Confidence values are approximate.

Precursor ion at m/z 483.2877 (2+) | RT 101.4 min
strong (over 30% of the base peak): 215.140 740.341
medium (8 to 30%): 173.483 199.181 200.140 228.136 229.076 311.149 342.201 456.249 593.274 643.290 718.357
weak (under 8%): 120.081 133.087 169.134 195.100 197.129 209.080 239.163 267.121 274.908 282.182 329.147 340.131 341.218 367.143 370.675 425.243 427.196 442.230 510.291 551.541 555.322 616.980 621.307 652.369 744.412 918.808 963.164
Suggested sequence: NLLDVPVPV
P(correct): 0.99
Molecular formula: C45H76N10O13; Mass error: +1.6 ppm; Protein's organism: Homo sapiens
Peak identities: 215.140 [y2] | 342.201 [int. LLD] | 200.140 [a2] | 456.249 [b4] | 228.136 [b2] | 425.243 [int. LDVP] | 652.369 [b6] | 555.322 [b5] | 341.218 [b3] | 197.129 [y2-H2O]

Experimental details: The origin of the sample is Homo sapiens. Experimental condition: run type: fraction series; strain: SK-N-MC expressing HLA-A*02:01; material: cells; health: Ewing sarcoma; treatment: untreated; extract: HLA class I peptides (bb7.2 immunoprecipitation); fraction: 1. Note that the peptides were measured with no protease digestion. Instrument = Orbitrap Fusion.